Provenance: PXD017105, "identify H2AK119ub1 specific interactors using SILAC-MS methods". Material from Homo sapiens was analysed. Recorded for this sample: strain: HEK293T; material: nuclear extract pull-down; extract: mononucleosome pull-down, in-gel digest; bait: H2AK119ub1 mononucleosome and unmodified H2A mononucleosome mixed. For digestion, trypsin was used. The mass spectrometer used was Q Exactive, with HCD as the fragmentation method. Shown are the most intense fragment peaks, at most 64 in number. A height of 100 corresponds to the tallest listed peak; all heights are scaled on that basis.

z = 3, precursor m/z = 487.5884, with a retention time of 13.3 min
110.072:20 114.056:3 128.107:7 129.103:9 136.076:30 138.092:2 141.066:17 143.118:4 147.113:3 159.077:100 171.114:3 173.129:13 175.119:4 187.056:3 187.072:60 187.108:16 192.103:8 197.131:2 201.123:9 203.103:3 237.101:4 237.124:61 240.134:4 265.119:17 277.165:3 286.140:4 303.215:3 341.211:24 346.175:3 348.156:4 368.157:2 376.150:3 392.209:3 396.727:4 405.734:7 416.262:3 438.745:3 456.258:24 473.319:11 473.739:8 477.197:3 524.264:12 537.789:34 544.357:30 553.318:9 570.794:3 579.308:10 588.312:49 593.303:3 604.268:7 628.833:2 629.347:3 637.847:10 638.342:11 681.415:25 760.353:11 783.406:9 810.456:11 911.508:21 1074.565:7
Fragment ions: 110.072 = imm. H; 129.103 = y1-H2O; 136.076 = imm. Y; 143.118 = imm. K(ac); 147.113 = y1; 159.077 = a2; 171.114 = internal-AV; 173.129 = internal-VT-CO; 187.072 = b2; 201.123 = internal-VT; 237.124 = internal-TY-CO; 265.119 = internal-TY; 286.140 = b3; 303.215 = y2; 341.211 = y5 2+; 368.157 = internal-TEH; 396.727 = y6-H2O 2+; 405.734 = y6 2+; 456.258 = y7 2+; 473.319 = y3; 537.789 = y8 2+; 544.357 = y4; 579.308 = y9-H2O 2+; 588.312 = y9 2+; 637.847 = y10 2+; 681.415 = y5; 810.456 = y6; 911.508 = y7; 1074.565 = y8
Best candidate: DAVTYTEHAK(+42.01)RK (90%)
Formula: C63H101N19O21 | Precursor mass error: +1.0 ppm | Explained intensity: 78% | Cleavages seen: 10 of 11 | Source protein: Histone H4 (H4C1, P62805) | Neutral mass: 1459.743 Da | Residues the ladder does not order: D1-A2